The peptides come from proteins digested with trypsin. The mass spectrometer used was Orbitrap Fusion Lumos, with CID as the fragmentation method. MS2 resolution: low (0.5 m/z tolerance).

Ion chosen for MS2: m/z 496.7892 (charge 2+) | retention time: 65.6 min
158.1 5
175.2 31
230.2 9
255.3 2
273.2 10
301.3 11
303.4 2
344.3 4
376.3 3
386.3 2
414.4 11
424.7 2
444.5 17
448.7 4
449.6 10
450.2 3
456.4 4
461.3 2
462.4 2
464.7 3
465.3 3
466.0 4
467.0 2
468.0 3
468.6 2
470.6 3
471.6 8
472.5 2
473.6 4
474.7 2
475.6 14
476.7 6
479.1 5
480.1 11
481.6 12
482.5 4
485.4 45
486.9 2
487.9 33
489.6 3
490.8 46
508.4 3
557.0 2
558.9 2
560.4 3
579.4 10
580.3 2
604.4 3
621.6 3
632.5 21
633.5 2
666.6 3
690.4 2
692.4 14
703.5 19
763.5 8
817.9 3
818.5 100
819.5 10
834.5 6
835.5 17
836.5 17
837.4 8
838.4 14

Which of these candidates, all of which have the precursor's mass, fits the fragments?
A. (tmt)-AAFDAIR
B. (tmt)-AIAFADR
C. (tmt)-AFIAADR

B
Compare the matched b and y ions: 6 for A, 10 for B and 8 for C.

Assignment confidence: confident, 99%
Fragment ions:
158.1,y1-17
175.2,y1
273.2,y2-17 or a1
301.3,b1
344.3,y3-17
386.3,a2
414.4,b2
485.4,b3
487.9,p-18^2
508.4,y4
579.4,y5
580.3,y5 13C
604.4,a4
632.5,b4
633.5,b4 13C
692.4,y6
703.5,b5
818.5,b6
819.5,b6 13C